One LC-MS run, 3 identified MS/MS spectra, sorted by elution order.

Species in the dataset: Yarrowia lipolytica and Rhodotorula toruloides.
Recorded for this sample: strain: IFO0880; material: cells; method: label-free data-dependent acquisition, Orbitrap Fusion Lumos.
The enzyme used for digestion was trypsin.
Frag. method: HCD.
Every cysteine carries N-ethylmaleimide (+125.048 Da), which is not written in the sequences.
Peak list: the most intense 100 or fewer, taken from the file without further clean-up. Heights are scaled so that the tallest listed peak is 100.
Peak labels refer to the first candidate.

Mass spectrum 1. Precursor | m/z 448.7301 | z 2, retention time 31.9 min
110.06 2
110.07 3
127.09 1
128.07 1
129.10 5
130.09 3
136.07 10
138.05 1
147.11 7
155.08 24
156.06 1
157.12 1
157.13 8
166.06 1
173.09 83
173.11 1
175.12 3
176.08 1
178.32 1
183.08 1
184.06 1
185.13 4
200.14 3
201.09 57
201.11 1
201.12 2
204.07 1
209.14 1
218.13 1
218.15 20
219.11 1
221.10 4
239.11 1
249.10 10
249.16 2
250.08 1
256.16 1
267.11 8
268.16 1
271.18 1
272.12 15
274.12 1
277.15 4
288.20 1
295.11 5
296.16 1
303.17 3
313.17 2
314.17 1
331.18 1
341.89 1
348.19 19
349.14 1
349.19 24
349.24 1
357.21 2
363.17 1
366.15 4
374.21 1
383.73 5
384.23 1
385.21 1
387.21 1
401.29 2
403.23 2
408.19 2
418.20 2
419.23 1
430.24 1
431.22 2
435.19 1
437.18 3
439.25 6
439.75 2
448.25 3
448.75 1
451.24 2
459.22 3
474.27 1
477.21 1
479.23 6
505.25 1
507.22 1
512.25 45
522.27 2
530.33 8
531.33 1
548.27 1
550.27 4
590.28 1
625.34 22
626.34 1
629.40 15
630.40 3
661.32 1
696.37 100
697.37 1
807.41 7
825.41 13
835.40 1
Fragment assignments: y1 147.11; y2 218.15; y3 349.19; y4 512.25; y5 625.34; y5++ 313.17; y6 696.37; y7 825.41; b2 201.09; b3 272.12; b4 385.21; b5 548.27; y1-H2O 129.10; y1-NH3 130.09; y2-H2O 200.14; y2-NH3 201.12; y3-H2O 331.18; y7-H2O 807.41; b2-H2O 183.08; a2 173.09; a4 357.21; AI-CO internal 157.13; AI internal 185.13; IY-CO internal 249.16; IY internal 277.15; YM internal 295.11; EAI-H2O internal 296.16; EAI internal 314.17; AIY internal 348.19; YMA internal 366.15; IYM internal 408.19; AIYM internal 479.23; imm Y 136.07; y5 isotope 626.34; y6 isotope 697.37
Best candidate: AEAIYMAK 0.99
Explained intensity: 75% | Cleavages seen: 7 of 7 | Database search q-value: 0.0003 | Residues whose order the peaks leave open: none

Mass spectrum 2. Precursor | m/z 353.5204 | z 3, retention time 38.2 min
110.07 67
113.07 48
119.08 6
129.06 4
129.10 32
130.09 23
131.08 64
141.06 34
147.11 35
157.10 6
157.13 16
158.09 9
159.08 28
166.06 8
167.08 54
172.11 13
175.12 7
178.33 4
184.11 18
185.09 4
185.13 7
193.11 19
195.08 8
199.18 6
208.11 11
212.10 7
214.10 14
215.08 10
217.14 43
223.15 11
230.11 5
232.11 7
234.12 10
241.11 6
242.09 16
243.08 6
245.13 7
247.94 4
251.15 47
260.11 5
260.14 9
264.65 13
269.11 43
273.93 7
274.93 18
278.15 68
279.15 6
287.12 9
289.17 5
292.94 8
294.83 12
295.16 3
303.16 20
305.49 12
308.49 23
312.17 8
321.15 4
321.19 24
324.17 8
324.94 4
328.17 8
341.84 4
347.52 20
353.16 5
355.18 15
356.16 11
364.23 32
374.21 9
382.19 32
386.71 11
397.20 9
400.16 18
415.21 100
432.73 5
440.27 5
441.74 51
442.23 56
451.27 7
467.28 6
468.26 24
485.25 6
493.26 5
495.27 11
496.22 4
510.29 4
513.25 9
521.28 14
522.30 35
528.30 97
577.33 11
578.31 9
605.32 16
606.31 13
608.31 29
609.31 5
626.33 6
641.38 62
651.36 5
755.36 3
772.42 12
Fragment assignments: y1 147.11; y2 278.15; y3 415.21; y3++ 208.11; y4 528.30; y4++ 264.65; y5 641.38; y5++ 321.19; y6 772.42; y6++ 386.71; b2 159.08; y1-H2O 129.10; y1-NH3 130.09; y2-H2O 260.14; y3-H2O 397.20; y4-H2O 510.29; y7-NH3++ 442.23; b2-H2O 141.06; b4-H2O 400.16; b5-H2O 513.25; b6-H2O 626.33; a2 131.08; precursor-H2O+++ 347.52; TQ-H2O internal 212.10; MI-CO internal 217.14; LH-CO internal 223.15; TQ internal 230.11; QM-CO internal 232.11; HM-CO internal 241.11; MI internal 245.13; LH internal 251.15; QM internal 260.11; HM internal 269.11; ILH internal 364.23; LHM internal 382.19; MILH internal 495.27; imm H 110.07
Best candidate: GTQMILHMK 0.99
Explained intensity: 59% | Cleavages seen: 7 of 8 | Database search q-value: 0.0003 | Residues whose order the peaks leave open: G1-T2

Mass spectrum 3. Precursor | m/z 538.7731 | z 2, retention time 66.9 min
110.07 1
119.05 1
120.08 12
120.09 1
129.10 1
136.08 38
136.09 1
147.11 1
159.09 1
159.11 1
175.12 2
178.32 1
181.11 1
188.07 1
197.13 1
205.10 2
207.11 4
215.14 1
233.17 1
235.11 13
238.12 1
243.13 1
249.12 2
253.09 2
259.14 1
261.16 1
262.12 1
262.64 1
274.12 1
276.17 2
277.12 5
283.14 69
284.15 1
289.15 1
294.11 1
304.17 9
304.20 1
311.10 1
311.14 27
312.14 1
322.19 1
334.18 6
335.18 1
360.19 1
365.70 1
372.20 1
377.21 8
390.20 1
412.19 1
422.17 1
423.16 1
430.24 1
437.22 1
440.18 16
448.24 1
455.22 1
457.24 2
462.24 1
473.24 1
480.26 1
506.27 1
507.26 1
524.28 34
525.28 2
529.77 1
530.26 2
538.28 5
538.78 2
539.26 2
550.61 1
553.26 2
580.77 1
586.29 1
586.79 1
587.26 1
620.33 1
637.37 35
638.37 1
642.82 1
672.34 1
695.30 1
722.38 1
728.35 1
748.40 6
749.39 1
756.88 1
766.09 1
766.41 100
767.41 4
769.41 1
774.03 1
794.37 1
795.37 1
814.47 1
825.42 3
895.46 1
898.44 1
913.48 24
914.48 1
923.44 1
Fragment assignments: y1 175.12; y2 276.17; y3 377.21; y4 524.28; y4++ 262.64; y5 637.37; y6 766.41; y7 913.48; y7++ 457.24; b2 311.14; b3 440.18; b4 553.26; y2-NH3 259.14; y3-NH3 360.19; y4-H2O 506.27; y4-NH3 507.26; y6-H2O 748.40; y6-NH3 749.39; y7-H2O 895.46; y7-H2O++ 448.24; b3-H2O 422.17; a2 283.14; a3 412.19; precursor-H2O++ 529.77; precursor-NH3++ 530.26; precursor++ 538.78; EI-CO internal 215.14; IF-CO internal 233.17; EI internal 243.13; FT internal 249.12; IF internal 261.16; FE internal 277.12; FEI internal 390.20; imm F 120.08; imm Y 136.08; a2 isotope 284.15; b2 isotope 312.14; y5 isotope 638.37; y6 isotope 767.41; y7 isotope 914.48
Best candidate: YFEIFTTR 0.99
Explained intensity: 84% | Cleavages seen: 7 of 7 | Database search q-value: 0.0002 | Residues whose order the peaks leave open: none
Probably co-isolated: ADHLEEVLASWETTHPGTR, charge 4, m/z 538.01; its peaks: y4 430.24; b4 437.22; b6 695.30; b7 794.37; y8 898.44